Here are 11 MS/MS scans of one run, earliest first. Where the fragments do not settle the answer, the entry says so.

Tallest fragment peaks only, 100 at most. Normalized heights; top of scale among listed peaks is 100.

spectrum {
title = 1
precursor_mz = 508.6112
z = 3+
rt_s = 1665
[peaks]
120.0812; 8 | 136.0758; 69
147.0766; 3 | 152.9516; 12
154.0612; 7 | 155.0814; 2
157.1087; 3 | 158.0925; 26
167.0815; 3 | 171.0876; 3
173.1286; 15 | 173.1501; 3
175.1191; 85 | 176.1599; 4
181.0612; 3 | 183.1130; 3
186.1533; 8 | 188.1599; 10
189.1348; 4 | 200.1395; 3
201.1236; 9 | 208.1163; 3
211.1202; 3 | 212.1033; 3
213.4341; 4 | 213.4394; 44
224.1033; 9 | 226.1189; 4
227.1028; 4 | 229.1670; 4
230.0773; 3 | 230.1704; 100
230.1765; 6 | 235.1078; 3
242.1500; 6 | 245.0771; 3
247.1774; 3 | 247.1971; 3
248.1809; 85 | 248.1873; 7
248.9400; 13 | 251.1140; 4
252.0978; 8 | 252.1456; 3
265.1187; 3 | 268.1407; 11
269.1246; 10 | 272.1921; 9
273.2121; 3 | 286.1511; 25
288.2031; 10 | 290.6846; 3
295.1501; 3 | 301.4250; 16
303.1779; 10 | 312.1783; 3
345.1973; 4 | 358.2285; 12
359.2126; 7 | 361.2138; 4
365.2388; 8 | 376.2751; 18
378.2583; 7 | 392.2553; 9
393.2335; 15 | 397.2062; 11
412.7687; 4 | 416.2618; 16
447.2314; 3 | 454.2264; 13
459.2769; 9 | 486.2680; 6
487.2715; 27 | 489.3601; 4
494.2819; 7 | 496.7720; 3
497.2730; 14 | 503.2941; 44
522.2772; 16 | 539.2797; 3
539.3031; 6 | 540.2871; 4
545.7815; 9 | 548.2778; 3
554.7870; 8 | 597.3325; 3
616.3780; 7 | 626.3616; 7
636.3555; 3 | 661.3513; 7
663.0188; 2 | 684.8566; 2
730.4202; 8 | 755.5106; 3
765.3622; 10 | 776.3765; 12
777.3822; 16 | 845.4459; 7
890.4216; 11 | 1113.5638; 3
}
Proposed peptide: [TMT6plex]-YERDNISLQR isolated at M+1 - secure, 99%
Assigned peaks:
y1	175.12
y2	303.18
y3	416.26
y4	503.29
y5	616.38
y6	730.42
y7	845.45
b1	393.23
b2	522.28
b4^2	397.21
b5^2	454.23
y1-H2O	157.11
y1-NH3	158.09
y2-NH3	286.15
y4-NH3	486.27
y9-NH3	1113.56
b3-NH3	661.35
b4-NH3	776.38
b5-NH3	890.42
a1	365.24
a2	494.28
immonium Y	136.08
whole tag	230.17
b4-NH3 13C	777.38

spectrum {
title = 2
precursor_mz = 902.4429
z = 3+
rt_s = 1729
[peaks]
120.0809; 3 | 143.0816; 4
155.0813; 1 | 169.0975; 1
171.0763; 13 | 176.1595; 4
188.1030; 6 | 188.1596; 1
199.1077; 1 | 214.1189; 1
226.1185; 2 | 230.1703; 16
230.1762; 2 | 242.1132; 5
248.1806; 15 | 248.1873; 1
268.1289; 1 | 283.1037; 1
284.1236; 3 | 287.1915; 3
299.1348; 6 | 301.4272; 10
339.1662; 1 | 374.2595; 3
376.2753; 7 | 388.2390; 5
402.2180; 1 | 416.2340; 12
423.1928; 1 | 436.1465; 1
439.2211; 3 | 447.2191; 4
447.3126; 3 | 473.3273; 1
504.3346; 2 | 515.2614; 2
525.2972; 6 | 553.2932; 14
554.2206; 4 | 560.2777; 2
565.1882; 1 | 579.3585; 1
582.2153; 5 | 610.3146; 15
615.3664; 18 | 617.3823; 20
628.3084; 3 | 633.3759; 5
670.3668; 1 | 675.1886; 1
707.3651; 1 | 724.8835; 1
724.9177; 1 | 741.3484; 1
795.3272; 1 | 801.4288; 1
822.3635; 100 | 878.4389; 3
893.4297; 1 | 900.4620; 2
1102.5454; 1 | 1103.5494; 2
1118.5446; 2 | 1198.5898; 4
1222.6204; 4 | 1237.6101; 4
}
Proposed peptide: [TMT6plex]-GEHGPP[Oxidation]GPAGFP[Oxidation]GAP[Oxidation]GQNGEP[Oxidation]GAK[TMT6plex] - outside chance, 30%; or [TMT6plex]-GEHGP[Oxidation]P[Oxidation]GPAGFPGAP[Oxidation]GQNGEP[Oxidation]GAK[TMT6plex] - outside chance, 5%; or something unlisted - favoured, 65%
Assigned peaks for the leading candidate:
y1	376.28
y2	447.31
y3	504.33
y4	617.38
b1	287.19
b2	416.23
b3	553.29
b4	610.31
b5	707.37
b7^2	439.22
b10	1102.55
y7-NH3	900.46
y10-NH3	1198.59
a2	388.24
a3	525.30
GPA internal	226.12
P[Oxidation]GA internal	242.11
GPP[Oxidation] internal	268.13
P[Oxidation]GQ internal	299.13
P[Oxidation]GPA internal	339.17
immonium F	120.08
whole tag	230.17

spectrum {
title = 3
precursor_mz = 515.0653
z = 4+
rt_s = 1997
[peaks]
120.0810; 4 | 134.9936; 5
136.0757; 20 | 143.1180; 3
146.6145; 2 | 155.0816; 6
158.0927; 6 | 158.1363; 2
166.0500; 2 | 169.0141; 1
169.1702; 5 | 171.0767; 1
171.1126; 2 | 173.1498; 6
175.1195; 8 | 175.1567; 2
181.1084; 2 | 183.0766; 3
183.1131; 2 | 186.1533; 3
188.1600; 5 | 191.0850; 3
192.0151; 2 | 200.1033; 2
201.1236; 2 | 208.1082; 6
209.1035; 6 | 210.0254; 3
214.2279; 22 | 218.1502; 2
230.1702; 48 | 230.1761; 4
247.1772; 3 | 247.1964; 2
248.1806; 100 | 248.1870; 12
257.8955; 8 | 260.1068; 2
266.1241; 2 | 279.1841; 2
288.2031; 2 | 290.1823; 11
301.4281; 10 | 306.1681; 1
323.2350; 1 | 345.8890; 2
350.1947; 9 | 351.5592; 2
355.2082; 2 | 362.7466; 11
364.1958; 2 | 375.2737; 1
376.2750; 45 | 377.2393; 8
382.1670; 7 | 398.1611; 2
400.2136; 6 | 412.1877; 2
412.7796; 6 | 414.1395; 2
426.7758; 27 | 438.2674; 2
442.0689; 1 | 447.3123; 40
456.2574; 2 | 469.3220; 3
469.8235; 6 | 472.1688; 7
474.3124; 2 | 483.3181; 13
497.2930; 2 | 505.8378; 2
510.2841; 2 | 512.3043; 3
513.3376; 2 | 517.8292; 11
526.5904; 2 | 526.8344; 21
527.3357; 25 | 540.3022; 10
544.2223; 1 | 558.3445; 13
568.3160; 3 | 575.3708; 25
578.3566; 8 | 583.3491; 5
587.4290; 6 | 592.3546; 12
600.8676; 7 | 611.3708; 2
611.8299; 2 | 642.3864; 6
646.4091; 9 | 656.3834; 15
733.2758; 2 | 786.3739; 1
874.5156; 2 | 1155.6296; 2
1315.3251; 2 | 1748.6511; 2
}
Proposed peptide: [TMT6plex]-K[TMT6plex]HQISMQVAQAK[TMT6plex] isolated at M+1 - secure, 99%
Assigned peaks:
y1	376.28
y2	447.31
y3	575.37
y4	646.41
b1	587.43
b2^2	362.75
b3^2	426.78
b4^2	483.32
b5^2	526.83
b5^3	351.56
b6^2	592.35
b7^2	656.38
y3-NH3	558.34
b4-H2O^2	474.31
b5-H2O^2	517.83
b6-H2O^2	583.35
whole tag	230.17
b5^2 13C	527.34

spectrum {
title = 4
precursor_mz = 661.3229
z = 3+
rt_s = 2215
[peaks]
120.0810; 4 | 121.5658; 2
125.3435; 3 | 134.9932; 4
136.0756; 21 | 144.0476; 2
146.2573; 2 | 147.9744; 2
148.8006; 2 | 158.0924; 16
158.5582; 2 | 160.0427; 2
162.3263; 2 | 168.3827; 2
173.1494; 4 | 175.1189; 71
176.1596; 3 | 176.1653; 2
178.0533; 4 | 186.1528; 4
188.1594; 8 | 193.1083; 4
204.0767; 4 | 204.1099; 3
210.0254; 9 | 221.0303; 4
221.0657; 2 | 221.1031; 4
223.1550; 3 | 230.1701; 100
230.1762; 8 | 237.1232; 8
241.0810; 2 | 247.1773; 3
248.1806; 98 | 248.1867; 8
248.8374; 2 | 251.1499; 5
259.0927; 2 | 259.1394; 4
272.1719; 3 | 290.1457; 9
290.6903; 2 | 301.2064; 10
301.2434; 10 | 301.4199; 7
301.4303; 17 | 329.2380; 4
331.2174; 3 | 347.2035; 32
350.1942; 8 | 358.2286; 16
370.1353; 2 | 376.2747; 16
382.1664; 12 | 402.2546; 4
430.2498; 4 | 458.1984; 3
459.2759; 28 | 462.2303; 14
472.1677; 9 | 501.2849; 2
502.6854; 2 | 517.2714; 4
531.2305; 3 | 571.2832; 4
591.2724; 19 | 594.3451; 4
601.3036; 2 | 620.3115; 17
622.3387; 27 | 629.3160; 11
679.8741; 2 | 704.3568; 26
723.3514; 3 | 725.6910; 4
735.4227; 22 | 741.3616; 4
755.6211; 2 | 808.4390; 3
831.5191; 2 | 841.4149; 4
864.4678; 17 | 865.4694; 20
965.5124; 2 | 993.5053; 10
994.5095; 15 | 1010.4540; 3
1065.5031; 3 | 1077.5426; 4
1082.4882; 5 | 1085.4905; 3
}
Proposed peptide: [TMT6plex]-QTYLEEM[Oxidation]HLEDATR isolated at M+1 - secure, 99%
Assigned peaks:
y1	175.12
y3	347.20
y4	462.23
y5	591.27
y6	704.36
y7	841.41
b1	358.23
b2	459.28
b3	622.34
b4	735.42
b5	864.47
b6	993.51
y1-NH3	158.09
y2-NH3	259.14
a3	594.35
a6	965.51
immonium Y	136.08
whole tag	230.17
b5 13C	865.47
b6 13C	994.51

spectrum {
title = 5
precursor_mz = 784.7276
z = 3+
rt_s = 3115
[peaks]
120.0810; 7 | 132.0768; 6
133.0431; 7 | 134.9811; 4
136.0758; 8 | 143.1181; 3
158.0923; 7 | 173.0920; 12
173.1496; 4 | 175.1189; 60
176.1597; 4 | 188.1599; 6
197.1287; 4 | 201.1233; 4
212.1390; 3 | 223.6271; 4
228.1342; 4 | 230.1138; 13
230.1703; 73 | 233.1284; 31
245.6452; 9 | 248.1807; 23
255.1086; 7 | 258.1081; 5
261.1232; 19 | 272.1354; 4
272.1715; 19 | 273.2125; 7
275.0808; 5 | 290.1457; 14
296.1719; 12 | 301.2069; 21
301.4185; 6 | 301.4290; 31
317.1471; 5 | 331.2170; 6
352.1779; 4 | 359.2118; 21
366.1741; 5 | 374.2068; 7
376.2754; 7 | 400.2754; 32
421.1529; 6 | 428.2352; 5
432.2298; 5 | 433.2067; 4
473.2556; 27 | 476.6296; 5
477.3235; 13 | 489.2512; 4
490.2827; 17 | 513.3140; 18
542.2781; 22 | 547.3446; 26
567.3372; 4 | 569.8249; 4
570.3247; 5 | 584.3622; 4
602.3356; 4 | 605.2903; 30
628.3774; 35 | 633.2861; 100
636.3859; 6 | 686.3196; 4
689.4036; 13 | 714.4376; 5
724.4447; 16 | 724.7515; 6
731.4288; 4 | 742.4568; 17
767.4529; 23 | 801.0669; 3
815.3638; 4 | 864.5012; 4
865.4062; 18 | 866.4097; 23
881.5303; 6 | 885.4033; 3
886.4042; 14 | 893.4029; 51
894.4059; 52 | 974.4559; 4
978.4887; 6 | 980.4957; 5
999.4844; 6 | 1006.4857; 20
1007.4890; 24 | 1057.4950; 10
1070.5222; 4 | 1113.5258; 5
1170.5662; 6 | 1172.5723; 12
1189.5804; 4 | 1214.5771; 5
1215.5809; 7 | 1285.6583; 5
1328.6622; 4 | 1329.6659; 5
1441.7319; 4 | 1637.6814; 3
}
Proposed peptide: [TMT6plex]-ENC[Carbamidomethyl]PYIITAGVAEQERDR isolated at M+2 - secure, 99%
Assigned peaks:
y1	175.12
y2	290.15
y3^2	223.63
y5^2	352.18
b1	359.21
b2	473.26
b3	633.29
b5	893.40
b6	1006.49
y1-NH3	158.09
y2-H2O	272.14
y3-H2O	428.24
y5-NH3	686.32
y6-NH3	815.36
y7-NH3	886.40
y10-NH3	1113.53
y11-NH3	1214.58
a1	331.22
a3	605.29
a5	865.41
a6	978.49
AGV internal	228.13
TAG internal	230.11
PYI internal	374.21
C[Carbamidomethyl]PY internal	421.15
immonium C(cam)	133.04
immonium Y	136.08
whole tag	230.17
a5 13C	866.41
b5 13C	894.41
b6 13C	1007.49
y11-NH3 13C	1215.58

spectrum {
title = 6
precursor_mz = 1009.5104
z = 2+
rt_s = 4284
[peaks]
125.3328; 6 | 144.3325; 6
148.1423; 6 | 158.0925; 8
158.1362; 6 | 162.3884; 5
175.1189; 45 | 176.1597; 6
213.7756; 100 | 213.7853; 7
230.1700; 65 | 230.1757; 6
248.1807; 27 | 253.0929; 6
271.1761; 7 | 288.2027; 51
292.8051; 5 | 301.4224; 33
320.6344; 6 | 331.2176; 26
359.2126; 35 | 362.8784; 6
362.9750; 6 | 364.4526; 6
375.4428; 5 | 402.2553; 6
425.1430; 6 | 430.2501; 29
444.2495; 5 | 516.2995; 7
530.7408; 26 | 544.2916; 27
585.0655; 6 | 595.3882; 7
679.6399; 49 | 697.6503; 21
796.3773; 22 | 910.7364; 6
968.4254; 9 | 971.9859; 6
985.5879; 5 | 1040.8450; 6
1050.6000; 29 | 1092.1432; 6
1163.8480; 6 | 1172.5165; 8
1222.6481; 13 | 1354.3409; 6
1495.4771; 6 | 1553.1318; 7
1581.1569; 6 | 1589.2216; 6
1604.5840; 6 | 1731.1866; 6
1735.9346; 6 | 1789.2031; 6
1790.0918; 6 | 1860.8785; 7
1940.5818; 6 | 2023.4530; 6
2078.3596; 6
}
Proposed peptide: [TMT6plex]-EANHDGDFGITLTELR isolated at M+1 - secure, 99%
Assigned peaks:
y1	175.12
y2	288.20
b1	359.21
b2	430.25
b3	544.29
b5	796.38
b7	968.43
b9	1172.52
y1-NH3	158.09
y2-NH3	271.18
a1	331.22
a2	402.26
a3	516.30
HDGD internal	425.14
whole tag	230.17

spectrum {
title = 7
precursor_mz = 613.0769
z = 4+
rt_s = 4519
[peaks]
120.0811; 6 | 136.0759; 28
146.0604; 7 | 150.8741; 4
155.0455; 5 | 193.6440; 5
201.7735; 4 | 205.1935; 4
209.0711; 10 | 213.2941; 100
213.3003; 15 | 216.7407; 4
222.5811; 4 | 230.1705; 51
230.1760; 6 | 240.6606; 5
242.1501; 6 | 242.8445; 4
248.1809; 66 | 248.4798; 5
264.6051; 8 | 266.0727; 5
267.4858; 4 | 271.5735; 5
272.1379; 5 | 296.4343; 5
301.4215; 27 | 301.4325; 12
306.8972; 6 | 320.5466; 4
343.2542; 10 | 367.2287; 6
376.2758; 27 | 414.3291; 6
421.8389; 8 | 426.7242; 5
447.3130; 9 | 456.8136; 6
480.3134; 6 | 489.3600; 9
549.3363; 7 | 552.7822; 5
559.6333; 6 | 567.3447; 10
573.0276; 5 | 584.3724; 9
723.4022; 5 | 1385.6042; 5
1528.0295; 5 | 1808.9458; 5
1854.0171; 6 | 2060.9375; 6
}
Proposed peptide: [TMT6plex]-HLSLLADYC[Carbamidomethyl]SITNM[Oxidation]HAK[TMT6plex] isolated at M+1 - favoured, 80%; or something unlisted - outside chance, 20%
Assigned peaks:
y1	376.28
y2	447.31
y3	584.37
b1	367.23
b2	480.31
b2^2	240.66
b3	567.34
b3-H2O	549.34
immonium Y	136.08
whole tag	230.17

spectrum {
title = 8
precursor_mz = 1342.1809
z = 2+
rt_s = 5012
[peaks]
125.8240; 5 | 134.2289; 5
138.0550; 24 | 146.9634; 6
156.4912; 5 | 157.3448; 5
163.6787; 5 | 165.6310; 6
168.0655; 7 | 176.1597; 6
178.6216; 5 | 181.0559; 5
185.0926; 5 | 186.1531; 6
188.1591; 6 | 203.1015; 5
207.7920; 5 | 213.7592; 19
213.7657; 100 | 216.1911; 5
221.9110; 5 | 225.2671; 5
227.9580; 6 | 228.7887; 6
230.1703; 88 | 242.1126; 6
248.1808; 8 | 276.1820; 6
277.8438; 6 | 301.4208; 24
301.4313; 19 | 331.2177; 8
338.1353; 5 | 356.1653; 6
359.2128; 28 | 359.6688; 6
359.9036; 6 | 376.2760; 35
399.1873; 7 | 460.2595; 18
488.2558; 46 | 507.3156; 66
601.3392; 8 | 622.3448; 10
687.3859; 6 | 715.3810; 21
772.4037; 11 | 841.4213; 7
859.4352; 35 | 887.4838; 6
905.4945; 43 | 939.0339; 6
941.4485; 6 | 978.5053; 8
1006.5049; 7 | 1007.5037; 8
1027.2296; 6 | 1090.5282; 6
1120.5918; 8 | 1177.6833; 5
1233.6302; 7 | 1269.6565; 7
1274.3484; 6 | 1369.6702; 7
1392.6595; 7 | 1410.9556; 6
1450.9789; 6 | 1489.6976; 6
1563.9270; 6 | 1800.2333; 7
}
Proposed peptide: [TMT6plex]-EELNGSFLNQTEADPSVDMK[TMT6plex] isolated at M+1 - secure, 98%
Assigned peaks:
y1	376.28
y2	507.32
y3	622.34
y6	905.49
b1	359.21
b2	488.26
b3	601.34
b4	715.38
b5	772.40
b6	859.44
b7	1006.50
b9	1233.63
y6-H2O	887.48
b6-H2O	841.42
a1	331.22
a2	460.26
a4	687.39
a7	978.51
DPSV internal	399.19
whole tag	230.17
b7 13C	1007.50

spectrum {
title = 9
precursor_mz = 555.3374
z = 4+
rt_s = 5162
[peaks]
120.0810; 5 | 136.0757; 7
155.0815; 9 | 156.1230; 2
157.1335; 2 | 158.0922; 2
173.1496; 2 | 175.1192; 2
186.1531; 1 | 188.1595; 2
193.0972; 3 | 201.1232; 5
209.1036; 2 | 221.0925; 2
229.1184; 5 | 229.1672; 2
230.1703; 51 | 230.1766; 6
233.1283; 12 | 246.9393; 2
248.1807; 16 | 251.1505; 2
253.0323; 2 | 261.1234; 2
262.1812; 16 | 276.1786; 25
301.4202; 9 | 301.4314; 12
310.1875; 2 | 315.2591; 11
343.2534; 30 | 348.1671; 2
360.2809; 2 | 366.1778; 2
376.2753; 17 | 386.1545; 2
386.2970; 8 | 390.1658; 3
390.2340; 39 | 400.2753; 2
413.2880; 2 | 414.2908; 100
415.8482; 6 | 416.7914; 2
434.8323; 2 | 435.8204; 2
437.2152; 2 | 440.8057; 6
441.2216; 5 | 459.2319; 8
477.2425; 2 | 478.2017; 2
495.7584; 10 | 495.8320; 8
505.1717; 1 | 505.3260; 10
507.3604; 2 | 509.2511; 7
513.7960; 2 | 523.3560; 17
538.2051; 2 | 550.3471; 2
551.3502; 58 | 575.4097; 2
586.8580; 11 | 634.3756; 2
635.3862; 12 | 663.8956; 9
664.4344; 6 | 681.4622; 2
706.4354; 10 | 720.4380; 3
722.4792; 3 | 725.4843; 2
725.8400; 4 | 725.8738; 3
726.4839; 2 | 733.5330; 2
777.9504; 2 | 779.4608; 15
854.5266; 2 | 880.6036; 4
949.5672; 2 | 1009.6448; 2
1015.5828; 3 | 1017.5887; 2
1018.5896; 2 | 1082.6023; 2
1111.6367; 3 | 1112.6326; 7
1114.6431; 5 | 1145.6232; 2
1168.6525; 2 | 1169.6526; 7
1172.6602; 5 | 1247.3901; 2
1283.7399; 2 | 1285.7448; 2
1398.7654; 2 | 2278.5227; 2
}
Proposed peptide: [TMT6plex]-LAHLN[Deamidated]LGPYEFK[TMT6plex]K[TMT6plex] - secure, 99%
Assigned peaks:
y1	376.28
y2	733.53
y3	880.60
y3^2	440.81
y4	1009.64
y4^2	505.33
y5^2	586.86
y6^2	635.39
y7^2	663.90
y8^2	720.44
y9^2	777.95
b1	343.25
b2	414.29
b3	551.35
b3^2	276.18
b4	664.43
b5	779.46
b5^2	390.23
b7	949.57
a1	315.26
a2	386.30
a3	523.36
GP internal	155.08
LN[Deamidated]-CO internal	201.12
AH internal	209.10
LN[Deamidated] internal	229.12
PY-CO internal	233.13
HL internal	251.15
PY internal	261.12
HLN[Deamidated] internal	366.18
PYE internal	390.17
AHLN[Deamidated] internal	437.22
EFK[TMT6plex] internal	634.38
immonium F	120.08
immonium Y	136.08
whole tag	230.17

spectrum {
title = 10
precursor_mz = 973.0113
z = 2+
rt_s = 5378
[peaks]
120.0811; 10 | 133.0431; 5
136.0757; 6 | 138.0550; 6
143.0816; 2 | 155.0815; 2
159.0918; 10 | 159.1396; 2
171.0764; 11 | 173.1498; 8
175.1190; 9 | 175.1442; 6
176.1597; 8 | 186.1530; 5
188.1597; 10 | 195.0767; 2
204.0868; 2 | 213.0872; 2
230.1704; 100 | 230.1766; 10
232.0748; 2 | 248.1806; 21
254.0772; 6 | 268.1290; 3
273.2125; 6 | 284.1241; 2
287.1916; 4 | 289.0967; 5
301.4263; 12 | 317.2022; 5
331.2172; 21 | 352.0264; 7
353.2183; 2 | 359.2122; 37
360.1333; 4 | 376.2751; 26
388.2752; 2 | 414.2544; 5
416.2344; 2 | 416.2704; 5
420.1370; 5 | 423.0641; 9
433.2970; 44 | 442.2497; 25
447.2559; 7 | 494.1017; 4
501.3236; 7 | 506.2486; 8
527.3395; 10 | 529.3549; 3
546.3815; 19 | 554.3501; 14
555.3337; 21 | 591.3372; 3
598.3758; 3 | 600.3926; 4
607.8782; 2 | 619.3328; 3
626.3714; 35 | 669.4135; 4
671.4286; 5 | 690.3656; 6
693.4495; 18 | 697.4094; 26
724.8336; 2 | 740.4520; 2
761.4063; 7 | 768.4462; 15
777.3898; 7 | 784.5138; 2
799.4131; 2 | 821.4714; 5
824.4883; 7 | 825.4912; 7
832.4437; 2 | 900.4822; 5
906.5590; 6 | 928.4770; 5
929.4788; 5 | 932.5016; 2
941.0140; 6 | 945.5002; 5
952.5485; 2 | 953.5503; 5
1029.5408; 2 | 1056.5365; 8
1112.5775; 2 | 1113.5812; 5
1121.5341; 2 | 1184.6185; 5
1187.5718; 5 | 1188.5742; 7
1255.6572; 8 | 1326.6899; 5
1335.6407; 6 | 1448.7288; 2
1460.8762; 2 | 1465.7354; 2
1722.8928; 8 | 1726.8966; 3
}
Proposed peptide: [TMT6plex]-EM[Oxidation]LAAAC[Carbamidomethyl]QMFLGK[TMT6plex] isolated at M+1 - uncertain, 60%; or [TMT6plex]-EM[Oxidation]LAAAC[Carbamidomethyl]Q[Deamidated]MFLGK[TMT6plex] - outside chance, 30%
Assigned peaks for the leading candidate:
y1	376.28
y2	433.30
y3	546.38
y4	693.45
y5	824.49
y6	952.55
y7	1112.58
b1	359.21
b2	506.25
b3	619.33
b4	690.37
b5	761.41
b6	832.44
y2-NH3	416.27
y3-NH3	529.35
b2-CH4SO	442.25
b3-CH4SO	555.33
b4-CH4SO	626.37
b5-CH4SO	697.41
b6-CH4SO	768.45
b7-CH4SO	928.48
b8-CH4SO	1056.54
b9-CH4SO	1187.57
a1	331.22
a3	591.34
AC[Carbamidomethyl]Q internal	360.13
C[Carbamidomethyl]QM internal	420.14
immonium F	120.08
immonium C(cam)	133.04
whole tag	230.17
y5 13C	825.49
b7-CH4SO 13C	929.48
y6 13C	953.55
y7 13C	1113.58
b9-CH4SO 13C	1188.57

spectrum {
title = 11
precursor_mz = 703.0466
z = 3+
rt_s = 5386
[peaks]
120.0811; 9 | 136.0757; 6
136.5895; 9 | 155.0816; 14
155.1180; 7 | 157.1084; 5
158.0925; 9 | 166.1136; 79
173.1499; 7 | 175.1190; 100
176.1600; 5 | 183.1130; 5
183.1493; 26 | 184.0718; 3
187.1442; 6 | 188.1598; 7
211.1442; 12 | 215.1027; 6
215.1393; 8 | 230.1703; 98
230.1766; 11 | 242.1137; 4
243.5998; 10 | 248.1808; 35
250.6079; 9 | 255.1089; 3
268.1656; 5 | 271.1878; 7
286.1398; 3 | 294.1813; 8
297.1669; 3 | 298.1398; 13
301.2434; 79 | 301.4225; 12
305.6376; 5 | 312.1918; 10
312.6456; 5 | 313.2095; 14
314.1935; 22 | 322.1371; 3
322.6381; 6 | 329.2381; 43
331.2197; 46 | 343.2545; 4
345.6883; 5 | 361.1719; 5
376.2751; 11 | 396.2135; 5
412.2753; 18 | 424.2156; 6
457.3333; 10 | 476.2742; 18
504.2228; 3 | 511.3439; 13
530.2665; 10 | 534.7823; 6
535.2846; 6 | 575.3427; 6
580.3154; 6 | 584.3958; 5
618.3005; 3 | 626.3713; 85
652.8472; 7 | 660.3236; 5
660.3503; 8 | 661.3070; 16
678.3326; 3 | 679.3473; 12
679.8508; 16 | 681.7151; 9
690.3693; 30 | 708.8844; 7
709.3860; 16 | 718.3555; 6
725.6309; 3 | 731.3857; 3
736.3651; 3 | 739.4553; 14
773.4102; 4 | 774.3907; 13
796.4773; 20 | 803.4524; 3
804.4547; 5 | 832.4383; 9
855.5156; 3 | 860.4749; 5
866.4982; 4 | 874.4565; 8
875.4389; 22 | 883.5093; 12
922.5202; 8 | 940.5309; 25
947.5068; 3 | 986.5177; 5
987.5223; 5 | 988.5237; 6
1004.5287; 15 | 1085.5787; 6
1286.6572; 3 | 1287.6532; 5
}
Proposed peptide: [TMT6plex]-VM[Oxidation]VDLGSGPLTLMTDRR isolated at M+1 - secure, 99%
Assigned peaks:
y1	175.12
y2	331.22
y2^2	166.11
y5	678.33
y6^2	396.21
y10^2	580.32
y13^2	708.88
b1	329.24
b2	476.27
b3	575.34
b4	690.37
b5	803.45
b6	860.47
b7	947.51
b8	1004.53
y1-H2O	157.11
y1-NH3	158.09
y2-H2O	313.21
y2-NH3	314.19
y4-NH3	530.27
y5-H2O	660.32
y5-NH3	661.31
y6-H2O	773.41
y6-NH3	774.39
y7-H2O	874.46
y7-NH3	875.44
y8-NH3	988.52
y9-NH3	1085.58
y12-NH3	1286.66
b2-CH4SO	412.28
b3-CH4SO	511.34
b4-CH4SO	626.37
b5-CH4SO	739.46
b6-CH4SO	796.48
b7-CH4SO	883.51
b8-CH4SO	940.53
b8-H2O	986.52
a1	301.24
GP internal	155.08
PL-CO internal	183.15
LT-CO internal	187.14
PL internal	211.14
VD internal	215.10
LT internal	215.14
SGP internal	242.11
GPL internal	268.17
DLG internal	286.14
PLT-H2O internal	294.18
PLT internal	312.19
MTDR internal	504.22
whole tag	230.17
y13^2 13C	709.39
b5 13C	804.45
b8-H2O 13C	987.52
y12-NH3 13C	1287.65

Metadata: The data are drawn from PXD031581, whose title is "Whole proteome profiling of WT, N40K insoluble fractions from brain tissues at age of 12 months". The sample analysed here came from Mus musculus. Conditions of this sample: run type: fraction series; material: hippocampus; time: 12 months of age; extract: RIPA-insoluble fraction (8 M urea, 2% SDS); tmt mix: wild type and N40K transgenic; fraction: 29. Protease for the digest: trypsin. MS2 spectra: HCD, acquired on Q Exactive HF.